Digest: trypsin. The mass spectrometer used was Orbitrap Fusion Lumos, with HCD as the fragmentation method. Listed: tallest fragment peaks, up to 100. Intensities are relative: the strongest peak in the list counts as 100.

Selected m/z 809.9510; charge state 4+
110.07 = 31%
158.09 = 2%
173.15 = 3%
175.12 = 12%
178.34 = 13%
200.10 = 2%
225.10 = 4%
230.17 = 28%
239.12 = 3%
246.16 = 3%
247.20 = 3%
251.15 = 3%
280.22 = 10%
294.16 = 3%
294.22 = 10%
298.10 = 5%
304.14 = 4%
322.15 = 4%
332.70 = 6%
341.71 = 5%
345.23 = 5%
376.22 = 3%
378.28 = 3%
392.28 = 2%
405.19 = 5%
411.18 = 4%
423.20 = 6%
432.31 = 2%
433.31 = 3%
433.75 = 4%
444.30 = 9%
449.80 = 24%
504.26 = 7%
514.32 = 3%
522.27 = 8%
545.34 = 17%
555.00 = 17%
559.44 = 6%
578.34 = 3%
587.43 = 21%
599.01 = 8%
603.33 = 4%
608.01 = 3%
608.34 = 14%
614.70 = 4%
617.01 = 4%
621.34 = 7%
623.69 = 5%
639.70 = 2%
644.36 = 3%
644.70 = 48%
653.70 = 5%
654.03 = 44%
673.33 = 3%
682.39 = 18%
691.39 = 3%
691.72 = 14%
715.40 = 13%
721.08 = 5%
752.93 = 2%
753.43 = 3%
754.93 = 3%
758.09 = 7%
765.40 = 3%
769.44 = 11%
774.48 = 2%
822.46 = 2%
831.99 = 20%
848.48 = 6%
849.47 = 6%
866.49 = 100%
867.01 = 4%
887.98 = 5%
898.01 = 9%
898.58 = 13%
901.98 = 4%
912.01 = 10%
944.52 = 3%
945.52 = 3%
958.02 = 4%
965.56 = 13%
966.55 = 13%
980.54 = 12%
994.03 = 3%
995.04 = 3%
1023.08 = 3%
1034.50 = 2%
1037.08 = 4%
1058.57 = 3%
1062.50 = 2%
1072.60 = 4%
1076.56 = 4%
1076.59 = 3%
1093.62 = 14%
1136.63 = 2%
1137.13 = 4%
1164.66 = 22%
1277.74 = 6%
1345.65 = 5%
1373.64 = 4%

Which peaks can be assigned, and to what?
110.07  imm H
158.09  y1-NH3
175.12  y1
200.10  internal AQ
225.10  internal SH
230.17  cleaved tag
239.12  internal HT
246.16  y2
251.15  internal HL
294.22  b1 2+
298.10  internal C[+57.0215]H
304.14  internal PSH-H2O
322.15  internal PSH
332.70  y6-H2O 2+
341.71  y6 2+
345.23  y3
376.22  y7-H2O 2+
392.28  b3 2+
411.18  internal C[+57.0215]HL
423.20  internal PSHT
433.75  y8 2+
444.30  y4
449.80  b4 2+
514.32  b5 2+
522.27  internal PSHTV
545.34  y5
555.00  b8 3+
559.44  a1
587.43  b1
608.34  b9 3+
621.34  internal PSHTVV
654.03  b10 3+
691.72  b11 3+
715.40  b12 3+
758.09  b13 3+
765.40  internal DEYK[+229.1629]
769.44  y7
774.48  b7 2+
831.99  b8 2+
848.48  y8-H2O
849.47  y8-NH3
866.49  y8
898.58  b4
912.01  b9 2+
965.56  y9
980.54  b10 2+
1037.08  b11 2+
1072.60  b12 2+
1076.59  y10-NH3
1093.62  y10
1136.63  b13 2+
1137.13  b13 2+ 13C
1164.66  y11
1277.74  y12

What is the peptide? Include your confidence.
#1 [+229.1629]-K[+229.1629]PVDEYK[+229.1629]DC[+57.0215]HLAQVPSHTVVAR [99%]